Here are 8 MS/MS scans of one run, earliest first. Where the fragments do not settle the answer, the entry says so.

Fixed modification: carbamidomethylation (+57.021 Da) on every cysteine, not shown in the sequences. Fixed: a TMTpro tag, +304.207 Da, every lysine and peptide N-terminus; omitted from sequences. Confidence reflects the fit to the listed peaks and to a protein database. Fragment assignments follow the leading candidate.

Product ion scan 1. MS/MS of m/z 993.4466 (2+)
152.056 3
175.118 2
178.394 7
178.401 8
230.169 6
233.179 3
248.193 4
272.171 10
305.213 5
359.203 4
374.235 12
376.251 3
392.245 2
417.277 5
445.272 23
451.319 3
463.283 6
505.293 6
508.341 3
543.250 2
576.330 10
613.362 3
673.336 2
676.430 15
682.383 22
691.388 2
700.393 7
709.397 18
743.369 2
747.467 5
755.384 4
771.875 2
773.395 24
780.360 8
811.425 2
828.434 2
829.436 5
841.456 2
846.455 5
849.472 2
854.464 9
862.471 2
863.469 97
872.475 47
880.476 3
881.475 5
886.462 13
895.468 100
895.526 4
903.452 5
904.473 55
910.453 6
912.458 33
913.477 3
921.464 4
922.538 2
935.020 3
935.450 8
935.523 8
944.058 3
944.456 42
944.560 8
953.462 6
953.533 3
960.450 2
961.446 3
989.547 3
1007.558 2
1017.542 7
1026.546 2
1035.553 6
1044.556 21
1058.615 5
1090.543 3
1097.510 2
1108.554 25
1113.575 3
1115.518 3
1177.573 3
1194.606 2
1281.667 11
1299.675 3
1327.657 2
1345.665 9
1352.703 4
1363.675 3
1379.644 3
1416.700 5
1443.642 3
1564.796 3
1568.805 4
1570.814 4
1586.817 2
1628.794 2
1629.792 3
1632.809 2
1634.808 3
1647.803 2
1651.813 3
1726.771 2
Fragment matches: 175.118 -> y1; 272.171 -> y2; 359.203 -> y3; 773.395 -> y7; 910.453 -> y8; 1108.554 -> y10; 1443.642 -> y13; 543.250 -> b2; 709.397 -> y7-CH4SO; 755.384 -> y7-H2O; 846.455 -> y8-CH4SO; 1044.556 -> y10-CH4SO; 1090.543 -> y10-H2O; 1177.573 -> y11-H3PO4; 1345.665 -> y13-H3PO4; 1379.644 -> y13-CH4SO; 673.336 -> y13-H3PO4++; 1416.700 -> y14-H3PO4; 445.272 -> b2-H3PO4; 613.362 -> b4-H3PO4; 780.360 -> b5-H3PO4; 1115.518 -> b8-H3PO4; 944.456 -> parent-H3PO4++; 961.446 -> parent-CH4SO++; 305.213 -> whole tag
Peptide call: S[Phospho]APAS[Phospho]PTHPGLM[Oxidation]SPR
Probability: 0.95
Observed mass: 1984.879 Da

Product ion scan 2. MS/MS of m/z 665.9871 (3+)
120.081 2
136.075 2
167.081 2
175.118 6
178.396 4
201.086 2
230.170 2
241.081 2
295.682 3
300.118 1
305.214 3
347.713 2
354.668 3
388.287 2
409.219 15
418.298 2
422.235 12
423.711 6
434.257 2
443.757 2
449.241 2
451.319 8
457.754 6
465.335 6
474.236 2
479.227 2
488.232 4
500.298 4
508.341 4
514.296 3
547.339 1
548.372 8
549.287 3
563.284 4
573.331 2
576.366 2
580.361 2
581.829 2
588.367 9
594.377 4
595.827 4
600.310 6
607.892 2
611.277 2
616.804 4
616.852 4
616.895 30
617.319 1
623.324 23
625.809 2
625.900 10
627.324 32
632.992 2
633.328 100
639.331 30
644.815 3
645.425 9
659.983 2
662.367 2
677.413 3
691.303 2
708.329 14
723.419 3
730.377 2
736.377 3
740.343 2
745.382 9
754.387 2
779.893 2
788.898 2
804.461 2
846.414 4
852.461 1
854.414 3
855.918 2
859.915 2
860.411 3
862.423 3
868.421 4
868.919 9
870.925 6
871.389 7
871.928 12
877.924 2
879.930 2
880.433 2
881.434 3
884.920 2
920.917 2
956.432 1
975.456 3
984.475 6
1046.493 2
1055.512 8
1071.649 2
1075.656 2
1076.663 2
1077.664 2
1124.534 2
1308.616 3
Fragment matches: 175.118 -> y1; 409.219 -> y3; 611.277 -> y5; 708.329 -> y6; 354.668 -> y6++; 871.389 -> y7; 984.475 -> y8; 1055.512 -> y9; 434.257 -> b1; 295.682 -> b2++; 563.284 -> b7++; 644.815 -> b8++; 691.303 -> y6-NH3; 1124.534 -> y10-H3PO4; 1308.616 -> y12-H3PO4; 573.331 -> b2-NH3; 422.235 -> b5-H3PO4++; 457.754 -> b6-H3PO4++; 514.296 -> b7-H3PO4++; 595.827 -> b8-H3PO4++; 745.382 -> b11-H3PO4++; 788.898 -> b12-H3PO4++; 633.328 -> parent-H3PO4+++; 659.983 -> parent-H2O+++; 300.118 -> internal PSD; 120.081 -> imm. F; 136.075 -> imm. Y; 305.214 -> whole tag
Peptide call: ERPSS[Phospho]AIYPSDSFR
Probability: 0.80
Competing matches: ERPS[Phospho]SAIYPSDSFR - 0.15
Observed mass: 1994.939 Da

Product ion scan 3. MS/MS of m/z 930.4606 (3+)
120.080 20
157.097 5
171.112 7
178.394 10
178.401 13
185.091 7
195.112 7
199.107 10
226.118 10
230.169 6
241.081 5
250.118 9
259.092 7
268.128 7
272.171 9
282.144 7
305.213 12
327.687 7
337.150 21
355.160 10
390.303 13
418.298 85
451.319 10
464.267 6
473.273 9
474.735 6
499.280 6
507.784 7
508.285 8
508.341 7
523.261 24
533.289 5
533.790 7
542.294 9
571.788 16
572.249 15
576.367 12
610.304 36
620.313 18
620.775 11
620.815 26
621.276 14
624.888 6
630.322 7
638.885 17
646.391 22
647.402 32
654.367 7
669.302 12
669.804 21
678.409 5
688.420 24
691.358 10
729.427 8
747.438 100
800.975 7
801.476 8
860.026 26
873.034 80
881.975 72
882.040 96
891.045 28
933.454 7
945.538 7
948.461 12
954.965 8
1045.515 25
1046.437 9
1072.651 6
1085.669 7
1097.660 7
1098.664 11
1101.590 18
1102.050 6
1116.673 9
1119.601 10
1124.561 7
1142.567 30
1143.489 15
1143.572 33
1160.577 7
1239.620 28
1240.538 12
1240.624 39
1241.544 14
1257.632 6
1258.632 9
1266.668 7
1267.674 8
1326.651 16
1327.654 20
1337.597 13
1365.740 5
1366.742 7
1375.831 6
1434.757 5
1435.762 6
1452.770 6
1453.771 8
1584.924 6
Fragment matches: 610.304 -> y5; 1046.437 -> y9; 1143.489 -> y10; 572.249 -> y10++; 1240.538 -> y11; 620.775 -> y11++; 1337.597 -> y12; 669.302 -> y12++; 418.298 -> b1; 646.391 -> b3; 747.438 -> b4; 945.538 -> b6; 1119.601 -> b8; 1266.668 -> b9; 1365.740 -> b10; 1452.770 -> b11; 948.461 -> y9-H3PO4; 474.735 -> y9-H3PO4++; 1045.515 -> y10-H3PO4; 523.261 -> y10-H3PO4++; 1142.567 -> y11-H3PO4; 571.788 -> y11-H3PO4++; 1239.620 -> y12-H3PO4; 620.313 -> y12-H3PO4++; 1326.651 -> y13-H3PO4; 729.427 -> b4-H2O; 1101.590 -> b8-H2O; 1434.757 -> b11-H2O; 390.303 -> a1; 282.144 -> internal SPP; 120.080 -> imm. F; 305.213 -> whole tag; 620.815 -> y12-H3PO4++ M+1; 621.276 -> y11++ M+1; 1143.572 -> y11-H3PO4 M+1; 1240.624 -> y12-H3PO4 M+1; 1241.544 -> y11 M+1; 1267.674 -> b9 M+1; 1327.654 -> y13-H3PO4 M+1; 1366.742 -> b10 M+1; 1435.762 -> b11-H2O M+1; 1453.771 -> b11 M+1
Peptide call: IPMTPTSSFVSPPPPTAS[Phospho]PHSNR
Probability: 0.95
Observed mass: 2788.360 Da

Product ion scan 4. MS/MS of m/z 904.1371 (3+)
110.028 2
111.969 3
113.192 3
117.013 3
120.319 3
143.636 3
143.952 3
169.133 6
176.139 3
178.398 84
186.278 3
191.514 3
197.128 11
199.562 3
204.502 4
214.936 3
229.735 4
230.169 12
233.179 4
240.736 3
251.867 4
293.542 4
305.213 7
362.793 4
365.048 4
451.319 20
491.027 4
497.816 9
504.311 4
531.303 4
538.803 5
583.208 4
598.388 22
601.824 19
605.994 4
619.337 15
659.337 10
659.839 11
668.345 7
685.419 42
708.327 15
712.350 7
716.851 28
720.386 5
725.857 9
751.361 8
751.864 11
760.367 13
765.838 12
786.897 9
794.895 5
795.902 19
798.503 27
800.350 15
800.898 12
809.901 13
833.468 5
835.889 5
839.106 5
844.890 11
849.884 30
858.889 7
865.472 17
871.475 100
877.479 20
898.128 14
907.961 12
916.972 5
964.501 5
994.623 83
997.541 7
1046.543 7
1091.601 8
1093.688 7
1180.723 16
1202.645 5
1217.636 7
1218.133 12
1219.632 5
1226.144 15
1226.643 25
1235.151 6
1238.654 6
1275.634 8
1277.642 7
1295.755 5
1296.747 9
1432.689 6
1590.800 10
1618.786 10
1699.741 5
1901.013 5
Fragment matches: 451.319 -> y1; 598.388 -> y2; 685.419 -> y3; 798.503 -> y4; 994.623 -> y6; 497.816 -> y6++; 1093.688 -> y7; 1180.723 -> y8; 1295.755 -> y9; 1046.543 -> y16++; 504.311 -> b2; 619.337 -> b3; 720.386 -> b4; 833.468 -> b5; 538.803 -> b7++; 708.327 -> b10++; 765.838 -> b11++; 858.889 -> b13++; 997.541 -> y16-H3PO4++; 1202.645 -> b9-H3PO4; 601.824 -> b9-H3PO4++; 659.337 -> b10-H3PO4++; 1432.689 -> b11-H3PO4; 716.851 -> b11-H3PO4++; 760.367 -> b12-H3PO4++; 800.350 -> b12-H2O++; 1618.786 -> b13-H3PO4; 1699.741 -> b13-NH3; 809.901 -> b13-H3PO4++; 849.884 -> b13-H2O++; 907.961 -> b15-H3PO4++; 964.501 -> b16-H3PO4++; 871.475 -> parent-H3PO4+++; 898.128 -> parent-H2O+++; 169.133 -> internal VP-CO; 197.128 -> internal VP; 305.213 -> whole tag; 659.839 -> b10-H3PO4++ M+1
Peptide call: AQDTISRGS[Phospho]DDSVPVISFK
Probability: 0.90
Competing matches: AQDTIS[Phospho]RGSDDSVPVISFK - 0.05
Observed mass: 2709.389 Da

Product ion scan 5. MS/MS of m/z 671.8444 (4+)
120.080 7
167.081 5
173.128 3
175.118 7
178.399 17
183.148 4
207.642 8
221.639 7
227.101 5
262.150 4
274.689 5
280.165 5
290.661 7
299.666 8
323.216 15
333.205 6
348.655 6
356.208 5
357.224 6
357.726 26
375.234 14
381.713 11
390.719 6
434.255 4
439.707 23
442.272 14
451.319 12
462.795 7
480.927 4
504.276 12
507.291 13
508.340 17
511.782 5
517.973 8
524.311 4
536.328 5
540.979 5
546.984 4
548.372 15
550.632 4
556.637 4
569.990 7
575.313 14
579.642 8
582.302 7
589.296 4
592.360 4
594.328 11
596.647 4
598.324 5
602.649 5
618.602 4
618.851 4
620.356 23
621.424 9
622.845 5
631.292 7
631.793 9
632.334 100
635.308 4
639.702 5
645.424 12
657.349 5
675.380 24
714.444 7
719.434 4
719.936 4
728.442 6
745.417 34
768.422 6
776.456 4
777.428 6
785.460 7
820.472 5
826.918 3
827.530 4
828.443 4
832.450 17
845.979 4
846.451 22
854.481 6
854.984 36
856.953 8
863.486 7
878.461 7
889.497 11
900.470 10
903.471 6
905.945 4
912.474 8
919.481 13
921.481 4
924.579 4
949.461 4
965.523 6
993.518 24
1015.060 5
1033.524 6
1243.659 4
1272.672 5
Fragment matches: 175.118 -> y1; 262.150 -> y2; 375.234 -> y3; 504.276 -> y4; 575.313 -> y5; 632.334 -> y6; 745.417 -> y7; 832.450 -> y8; 919.481 -> y9; 1033.524 -> y10; 1243.659 -> y12; 854.984 -> y16++; 442.272 -> b1; 221.639 -> b1++; 348.655 -> b3++; 589.296 -> b12+++; 357.224 -> y3-H2O; 845.979 -> y16-H2O++; 889.497 -> y17-H3PO4++; 598.324 -> b3-H3PO4; 299.666 -> b3-H3PO4++; 356.208 -> b4-H3PO4++; 439.707 -> b5-H3PO4++; 777.428 -> b11-H3PO4++; 921.481 -> b14-H3PO4++
Peptide call: HSS[Phospho]IS[Phospho]PVRLPLNSSLGAELSR
Probability: 0.55
Competing matches: HS[Phospho]SIS[Phospho]PVRLPLNSSLGAELSR - 0.45
Observed mass: 2683.348 Da

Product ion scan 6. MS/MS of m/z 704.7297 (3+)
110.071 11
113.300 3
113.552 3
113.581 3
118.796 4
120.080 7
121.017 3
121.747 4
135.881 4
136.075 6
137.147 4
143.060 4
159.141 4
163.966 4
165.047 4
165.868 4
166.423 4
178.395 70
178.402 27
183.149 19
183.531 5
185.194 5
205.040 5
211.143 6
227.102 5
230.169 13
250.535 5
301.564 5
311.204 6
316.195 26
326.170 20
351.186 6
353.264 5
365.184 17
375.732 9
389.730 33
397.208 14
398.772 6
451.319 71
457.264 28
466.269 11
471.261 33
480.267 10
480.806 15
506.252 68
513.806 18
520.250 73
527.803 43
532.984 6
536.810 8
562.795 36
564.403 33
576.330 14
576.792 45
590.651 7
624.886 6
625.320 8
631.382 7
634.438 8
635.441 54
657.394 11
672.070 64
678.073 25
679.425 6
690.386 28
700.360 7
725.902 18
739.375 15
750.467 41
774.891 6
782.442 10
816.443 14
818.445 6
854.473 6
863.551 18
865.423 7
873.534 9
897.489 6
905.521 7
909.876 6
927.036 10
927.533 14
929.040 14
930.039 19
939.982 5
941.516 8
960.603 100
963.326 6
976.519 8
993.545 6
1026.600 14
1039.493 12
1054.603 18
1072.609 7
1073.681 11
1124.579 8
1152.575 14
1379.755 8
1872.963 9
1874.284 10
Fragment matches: 451.319 -> y1; 564.403 -> y2; 635.441 -> y3; 750.467 -> y4; 863.551 -> y5; 960.603 -> y6; 480.806 -> y6++; 1073.681 -> y7; 365.184 -> b3++; 1039.493 -> b5; 520.250 -> b5++; 1152.575 -> b6; 576.792 -> b6++; 625.320 -> b7++; 739.375 -> b9++; 774.891 -> b10++; 631.382 -> b3-H3PO4; 316.195 -> b3-H3PO4++; 389.730 -> b4-H3PO4++; 941.516 -> b5-H3PO4; 471.261 -> b5-H3PO4++; 1054.603 -> b6-H3PO4; 527.803 -> b6-H3PO4++; 576.330 -> b7-H3PO4++; 1379.755 -> b9-H3PO4; 690.386 -> b9-H3PO4++; 725.902 -> b10-H3PO4++; 782.442 -> b11-H3PO4++; 1124.579 -> a6; 672.070 -> parent-H3PO4+++; 183.149 -> internal LP-CO; 211.143 -> internal LP; 326.170 -> internal PLD; 397.208 -> internal PLDA; 120.080 -> imm. F; 136.075 -> imm. Y
Peptide call: RTS[Phospho]FYLPLDAIK
Probability: 0.85
Competing matches: RT[Phospho]SFYLPLDAIK - 0.15
Observed mass: 2111.167 Da

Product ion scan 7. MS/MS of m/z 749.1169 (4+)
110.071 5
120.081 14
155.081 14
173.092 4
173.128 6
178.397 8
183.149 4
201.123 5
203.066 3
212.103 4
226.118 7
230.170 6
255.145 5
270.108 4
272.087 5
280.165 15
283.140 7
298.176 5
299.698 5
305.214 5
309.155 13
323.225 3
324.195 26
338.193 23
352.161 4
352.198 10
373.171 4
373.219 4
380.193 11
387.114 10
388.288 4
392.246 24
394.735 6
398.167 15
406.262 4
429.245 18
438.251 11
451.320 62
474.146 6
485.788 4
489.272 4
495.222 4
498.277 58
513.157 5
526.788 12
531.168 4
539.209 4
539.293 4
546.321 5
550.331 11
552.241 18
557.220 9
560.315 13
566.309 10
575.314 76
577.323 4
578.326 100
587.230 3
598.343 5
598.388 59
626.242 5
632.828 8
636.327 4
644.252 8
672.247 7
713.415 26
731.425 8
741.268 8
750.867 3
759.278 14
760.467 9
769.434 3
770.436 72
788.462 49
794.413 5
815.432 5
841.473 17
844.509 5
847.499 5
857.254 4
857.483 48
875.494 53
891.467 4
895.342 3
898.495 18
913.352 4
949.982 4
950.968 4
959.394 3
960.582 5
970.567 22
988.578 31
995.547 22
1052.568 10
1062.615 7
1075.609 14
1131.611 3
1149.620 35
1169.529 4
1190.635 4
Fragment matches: 451.320 -> y1; 598.388 -> y2; 299.698 -> y2++; 713.415 -> y3; 770.436 -> y4; 841.473 -> y5; 898.495 -> y6; 995.547 -> y7; 498.277 -> y7++; 1052.568 -> y8; 526.788 -> y8++; 1149.620 -> y9; 575.314 -> y9++; 632.828 -> y10++; 392.246 -> b1; 578.326 -> b2; 788.462 -> b4; 875.494 -> b5; 988.578 -> b6; 1075.609 -> b7; 1190.635 -> b8; 489.272 -> y7-H2O++; 1131.611 -> y9-H2O; 566.309 -> y9-H2O++; 560.315 -> b2-H2O; 857.483 -> b5-H2O; 970.567 -> b6-H2O; 550.331 -> a2; 760.467 -> a4; 847.499 -> a5; 960.582 -> a6; 155.081 -> internal PG; 173.128 -> internal LS-CO; 201.123 -> internal LS; 203.066 -> internal SD; 212.103 -> internal GPG; 226.118 -> internal PGA; 270.108 -> internal DPG; 280.165 -> internal PLS-H2O; 283.140 -> internal GPGA; 298.176 -> internal PLS; 309.155 -> internal PGPG; 373.171 -> internal DSGL; 380.193 -> internal PGPGA; 398.167 -> internal PGAGD; 120.081 -> imm. F; 305.214 -> whole tag
Peptide call: SWPLSISDS[Phospho]DSGLDPGPGAGDFK
Probability: 0.55
Competing matches: SWPLSISDSDS[Phospho]GLDPGPGAGDFK - 0.45
Observed mass: 2992.438 Da

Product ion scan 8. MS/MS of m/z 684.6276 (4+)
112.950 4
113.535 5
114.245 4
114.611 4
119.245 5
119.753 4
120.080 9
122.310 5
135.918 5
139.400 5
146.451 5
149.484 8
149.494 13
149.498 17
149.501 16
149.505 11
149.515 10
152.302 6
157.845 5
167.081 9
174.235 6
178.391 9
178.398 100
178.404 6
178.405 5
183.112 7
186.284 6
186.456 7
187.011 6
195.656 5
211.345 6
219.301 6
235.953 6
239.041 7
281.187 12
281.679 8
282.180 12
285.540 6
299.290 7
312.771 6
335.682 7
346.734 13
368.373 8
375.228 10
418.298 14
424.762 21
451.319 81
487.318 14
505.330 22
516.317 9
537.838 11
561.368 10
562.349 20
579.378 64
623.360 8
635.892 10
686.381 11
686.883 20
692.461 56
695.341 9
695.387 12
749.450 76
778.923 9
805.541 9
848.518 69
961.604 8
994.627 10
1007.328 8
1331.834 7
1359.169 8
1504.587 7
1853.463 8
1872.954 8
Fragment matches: 451.319 -> y1; 579.378 -> y2; 692.461 -> y3; 346.734 -> y3++; 805.541 -> y4; 418.298 -> b1; 505.330 -> b2; 749.450 -> b4; 848.518 -> b5; 961.604 -> b6; 561.368 -> y2-H2O; 562.349 -> y2-NH3; 281.679 -> y2-NH3++; 487.318 -> b2-H2O; 239.041 -> internal S[Phospho]A; 120.080 -> imm. F
Peptide call: LSPFVLS[Phospho]AGSGSPSATSILQK
Probability: 0.60
Competing matches: LSPFVLSAGS[Phospho]GSPSATSILQK - 0.20; LSPFVLSAGSGS[Phospho]PSATSILQK - 0.10
Observed mass: 2734.481 Da

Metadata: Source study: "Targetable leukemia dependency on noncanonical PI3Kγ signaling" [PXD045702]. This sample is of Homo sapiens origin. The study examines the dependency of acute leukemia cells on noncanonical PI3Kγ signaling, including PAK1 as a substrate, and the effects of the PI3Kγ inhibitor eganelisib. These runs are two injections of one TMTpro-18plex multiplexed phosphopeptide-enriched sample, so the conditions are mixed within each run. Urea lysis, reduction/alkylation, LysC/trypsin digestion, TMTpro-18plex labelling, Fe-NTA phosphopeptide enrichment (mini-phos), StageTip desalting; nanoLC on Accucore C18 column, Orbitrap Fusion Lumos with FAIMSpro, high-resolution MS2. Conditions of this sample: extract: phosphopeptide enrichment (Fe-NTA). Digestion of the proteins employed trypsin. Precursors were fragmented using HCD; instrument: Orbitrap Fusion Lumos.